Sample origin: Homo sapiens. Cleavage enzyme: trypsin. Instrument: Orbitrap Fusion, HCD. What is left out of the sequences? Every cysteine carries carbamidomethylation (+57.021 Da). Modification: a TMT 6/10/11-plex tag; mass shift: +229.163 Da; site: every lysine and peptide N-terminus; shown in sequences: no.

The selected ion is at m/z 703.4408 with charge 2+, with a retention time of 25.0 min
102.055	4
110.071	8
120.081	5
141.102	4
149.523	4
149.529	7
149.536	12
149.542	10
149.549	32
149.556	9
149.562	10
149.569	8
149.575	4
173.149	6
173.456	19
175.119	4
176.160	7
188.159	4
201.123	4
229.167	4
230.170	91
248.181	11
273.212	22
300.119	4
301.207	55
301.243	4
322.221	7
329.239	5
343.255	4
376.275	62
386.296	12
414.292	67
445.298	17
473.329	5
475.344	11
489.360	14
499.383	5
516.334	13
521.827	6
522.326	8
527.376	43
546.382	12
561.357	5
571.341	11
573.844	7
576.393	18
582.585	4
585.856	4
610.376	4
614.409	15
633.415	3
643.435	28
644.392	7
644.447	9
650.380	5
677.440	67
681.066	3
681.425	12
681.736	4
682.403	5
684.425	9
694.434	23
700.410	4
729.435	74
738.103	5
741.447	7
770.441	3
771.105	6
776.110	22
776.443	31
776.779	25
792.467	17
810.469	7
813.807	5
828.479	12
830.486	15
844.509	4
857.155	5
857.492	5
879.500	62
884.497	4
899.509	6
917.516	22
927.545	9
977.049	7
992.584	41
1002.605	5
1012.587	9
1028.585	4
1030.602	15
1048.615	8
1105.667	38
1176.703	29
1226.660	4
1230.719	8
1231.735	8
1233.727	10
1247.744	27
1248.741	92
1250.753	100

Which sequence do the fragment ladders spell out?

Neutral mass 1404.867 Da (precursor m/z 703.4408, 2+).

Reading from the C-terminal end, the y series starts at water plus a proton (19.018):
y1 376.275: +357.257 = K(+229.16)
y2 489.360: +113.085 = L/I
y3 576.393: +87.033 = S
y4 677.440: +101.047 = T
y5 792.467: +115.027 = D
y6 879.500: +87.033 = S
y7 992.584: +113.084 = L/I
y8 1105.667: +113.083 = L/I
Delta mass, final y ion to intact peptide (MH+): 300.21 = A with the terminal +229.16

b ladder from the N-terminus, baseline proton = 1.007:
b1 301.207: +300.200 = A with the terminal +229.16
b2 414.292: +113.085 = L/I
b3 527.376: +113.084 = L/I
b4 614.409: +87.033 = S
b5 729.435: +115.026 = D
b6 830.486: +101.051 = T
b7 917.516: +87.030 = S
b8 1030.602: +113.086 = L/I
What remains between the final b ion and the whole peptide (MH+, less water)? 357.26 = K(+229.16)

ALLSDTSLK, calculated mass 1404.859 Da, is the peptide that was matched. These steps cannot tell L from I.

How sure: confident, 99%
Interpreted peaks:
cleaved tag	230.170
b5	729.435
b2	414.292
y4	677.440
y1	376.275
y6	879.500
b1	301.207
b3	527.376
y7	992.584
y8	1105.667
parent-H2O^2+	694.434
a1	273.212
b7	917.516
y3	576.393
y5	792.467
b8	1030.602
b4	614.409
b6	830.486
y2	489.360
a2	386.296
b8-H2O	1012.587
b7-H2O	899.509
a8	1002.605
a3	499.383
LS internal	201.123